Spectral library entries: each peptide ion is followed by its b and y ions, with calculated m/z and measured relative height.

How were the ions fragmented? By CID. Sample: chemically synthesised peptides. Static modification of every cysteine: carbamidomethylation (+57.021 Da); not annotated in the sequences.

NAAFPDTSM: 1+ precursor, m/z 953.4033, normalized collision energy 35
338.14	2	y3
404.19	4	b4
550.22	100	y5
616.27	1	b6
697.29	37	y6
717.32	10	b7
768.32	11	y7
804.35	13	b8
839.36	2	y8

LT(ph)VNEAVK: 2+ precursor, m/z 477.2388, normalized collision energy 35
147.11	11	y1
246.18	4	y2
295.11	31	b2
317.22	17	y3
330.19	3	y6++
420.70	8	y7++
446.26	9	y4
508.22	2	b4
560.30	60	y5
637.26	4	b5
659.37	100	y6
807.36	3	b7
840.39	28	y7

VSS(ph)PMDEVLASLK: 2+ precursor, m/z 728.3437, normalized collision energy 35
347.23	3	y3
354.11	2	b3
418.27	3	y4
531.35	6	y5
551.79	5	y10++
582.20	1	b5
630.42	10	y6
635.29	4	y11++
678.81	100	y12++
697.23	6	b6
759.46	4	y7
874.49	5	y8
1102.58	10	y10
1269.58	1	y11
1309.57	1	b12

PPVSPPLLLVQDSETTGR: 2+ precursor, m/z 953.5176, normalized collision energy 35
294.18	4	b3
333.19	2	y3
381.21	14	b4
434.24	12	y4
478.27	3	b5
496.74	3	y9++
553.28	2	y10++
563.28	6	y5
575.32	3	b6
609.82	3	y11++
650.31	47	y6
666.36	3	y12++
688.40	8	b7
714.89	2	y13++
763.41	100	y14++
765.34	18	y7
801.49	13	b8
806.93	7	y15++
856.46	3	y16++
893.40	21	y8
904.99	11	y17++
914.57	11	b9
992.46	24	y9
1013.64	8	b10
1105.55	29	y10
1141.70	6	b11
1218.63	15	y11
1256.72	29	b12
1331.72	7	y12
1343.76	1	b13
1428.77	21	y13
1472.80	4	b14
1525.82	60	y14
1573.85	1	b15
1612.85	20	y15
1711.92	6	y16
1731.92	5	b17
1808.98	2	y17